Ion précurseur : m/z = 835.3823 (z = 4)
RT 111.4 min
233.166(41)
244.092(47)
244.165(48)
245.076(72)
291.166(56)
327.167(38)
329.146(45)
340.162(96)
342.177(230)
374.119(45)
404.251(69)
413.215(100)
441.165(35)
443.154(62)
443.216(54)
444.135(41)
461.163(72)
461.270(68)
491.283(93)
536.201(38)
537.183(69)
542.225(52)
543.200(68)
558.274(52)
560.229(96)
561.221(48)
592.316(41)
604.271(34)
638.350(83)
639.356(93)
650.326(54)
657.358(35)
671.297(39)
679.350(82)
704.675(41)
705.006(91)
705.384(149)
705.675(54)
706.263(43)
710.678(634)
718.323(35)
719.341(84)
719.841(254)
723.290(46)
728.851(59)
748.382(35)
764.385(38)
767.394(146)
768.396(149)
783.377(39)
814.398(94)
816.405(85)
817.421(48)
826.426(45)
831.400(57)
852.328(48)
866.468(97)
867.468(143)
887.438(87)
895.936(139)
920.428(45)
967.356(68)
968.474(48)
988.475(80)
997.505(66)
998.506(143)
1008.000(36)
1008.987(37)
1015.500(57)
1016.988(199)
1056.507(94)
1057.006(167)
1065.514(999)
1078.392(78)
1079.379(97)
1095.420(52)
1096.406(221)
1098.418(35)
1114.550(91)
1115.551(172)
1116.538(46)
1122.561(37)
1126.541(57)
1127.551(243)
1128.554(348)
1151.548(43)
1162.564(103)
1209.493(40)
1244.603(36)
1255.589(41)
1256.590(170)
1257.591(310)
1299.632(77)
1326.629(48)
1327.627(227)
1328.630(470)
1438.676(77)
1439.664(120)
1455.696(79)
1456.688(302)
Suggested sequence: SGNSDVYEN[+0.9840]EIPGGQYTNLHFQAHSMGLGSK
Conf.: 95%
Next best: none found
Elemental formula: C143H212N40O51S; Bond coverage: 21 of 30; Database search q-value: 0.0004; Order not shown by the fragments: S1-D5, G14-Q15, T17-L19, G29-K31
Identified fragments:
245.076 internal-EN[+0.9840]
291.166 y3+
340.162 internal-PGGQ
374.119 internal-EN[+0.9840]E
404.251 y4+
443.154 b5-H2O+
444.135 b5-NH3+
461.163 b5+
461.270 y5+
537.183 internal-YEN[+0.9840]E
542.225 b6-H2O+
543.200 b6-NH3+
560.229 b6+
592.316 y6+
604.271 internal-PGGQYT
650.326 y12++
679.350 y7+
706.263 b7-NH3+
710.678 y20+++
723.290 b7+
748.382 y21+++
814.398 y15++
816.405 y8+
852.328 b8+
887.438 y9+
895.936 y16++
967.356 b9+
988.475 y18++
997.505 y10-H2O+
1008.000 y19-H2O++
1015.500 y10+
1016.988 y19++
1056.507 y20-H2O++
1057.006 y20-NH3++
1065.514 y20++
1078.392 b10-H2O+
1079.379 b10-NH3+
1096.406 b10+
1162.564 y11+
1209.493 b11+
1299.632 y12+
1439.664 y26++

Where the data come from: Species listed for the study: Homo sapiens and Mus musculus. Proteins were cut into peptides with trypsin. The instrument used was Q Exactive.